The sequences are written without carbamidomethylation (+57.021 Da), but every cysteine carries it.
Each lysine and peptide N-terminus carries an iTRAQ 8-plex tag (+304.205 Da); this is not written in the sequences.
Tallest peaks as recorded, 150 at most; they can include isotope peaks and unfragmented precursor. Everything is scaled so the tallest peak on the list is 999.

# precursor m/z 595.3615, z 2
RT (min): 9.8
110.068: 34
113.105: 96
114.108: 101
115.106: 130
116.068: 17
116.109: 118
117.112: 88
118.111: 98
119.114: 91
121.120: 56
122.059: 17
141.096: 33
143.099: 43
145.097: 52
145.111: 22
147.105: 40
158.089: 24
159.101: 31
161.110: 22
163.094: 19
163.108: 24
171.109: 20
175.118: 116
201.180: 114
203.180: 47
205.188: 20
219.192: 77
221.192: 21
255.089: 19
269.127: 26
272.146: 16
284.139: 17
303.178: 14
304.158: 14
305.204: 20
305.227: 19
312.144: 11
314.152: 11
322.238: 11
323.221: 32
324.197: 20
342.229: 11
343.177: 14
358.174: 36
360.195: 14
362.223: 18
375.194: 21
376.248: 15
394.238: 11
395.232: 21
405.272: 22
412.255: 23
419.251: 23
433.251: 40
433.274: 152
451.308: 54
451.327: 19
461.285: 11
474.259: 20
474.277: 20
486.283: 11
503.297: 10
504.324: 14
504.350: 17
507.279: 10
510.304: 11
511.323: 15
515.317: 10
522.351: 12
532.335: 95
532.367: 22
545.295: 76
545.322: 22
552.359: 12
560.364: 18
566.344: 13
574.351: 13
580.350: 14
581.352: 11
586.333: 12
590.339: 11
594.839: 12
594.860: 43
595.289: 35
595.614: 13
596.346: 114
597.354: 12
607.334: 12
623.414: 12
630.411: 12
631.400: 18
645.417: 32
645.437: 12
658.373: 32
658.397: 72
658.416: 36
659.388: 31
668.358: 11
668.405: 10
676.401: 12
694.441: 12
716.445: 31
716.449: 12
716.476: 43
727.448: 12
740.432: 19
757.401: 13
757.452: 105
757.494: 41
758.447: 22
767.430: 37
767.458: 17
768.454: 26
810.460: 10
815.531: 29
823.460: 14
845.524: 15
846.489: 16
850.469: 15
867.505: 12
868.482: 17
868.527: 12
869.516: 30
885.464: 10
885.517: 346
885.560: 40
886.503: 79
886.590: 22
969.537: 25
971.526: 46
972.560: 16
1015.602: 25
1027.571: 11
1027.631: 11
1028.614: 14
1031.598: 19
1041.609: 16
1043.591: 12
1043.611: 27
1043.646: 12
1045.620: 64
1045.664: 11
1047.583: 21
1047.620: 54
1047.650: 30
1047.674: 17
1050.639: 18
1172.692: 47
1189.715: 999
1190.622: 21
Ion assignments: y1 = 175.118; y2 = 304.158; y3 = 375.194; y4 = 474.259; y5 = 545.295; y6 = 658.397; y7 = 757.452; b1 = 433.274; b2 = 532.335; b3 = 645.417; b4 = 716.449; b5 = 815.531; b7 = 1015.602; y1-NH3 = 158.089; y3-NH3 = 358.174; y7-NH3 = 740.432; b2-NH3 = 515.317; b6-NH3 = 869.516; a1 = 405.272; a2 = 504.350; precursor = 1189.715; reporter ion = 113.105; reporter ion = 114.108; reporter ion = 115.106; reporter ion = 116.109; reporter ion = 117.112; reporter ion = 118.111; reporter ion = 119.114; reporter ion = 121.120
Call: QVIAVAER (confident, 99%)
PTMs: only the fixed ones
Elemental formula: C45[13C]7H92N15[15N]O15
Theoretical neutral mass: 1188.7133 Da
Explained intensity: 46%
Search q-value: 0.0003
Measured neutral mass: 1188.708 Da
Order not fixed by the main ion series: none

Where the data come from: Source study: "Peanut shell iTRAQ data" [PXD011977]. The sample analysed here came from Arachis hypogaea. Experimental condition: run type: fraction series; material: shell; extract: high-pH reversed-phase peptide fraction; itraq channels: mixed treatment conditions. Digestion of the proteins employed trypsin. Instrument of acquisition: TripleTOF 5600.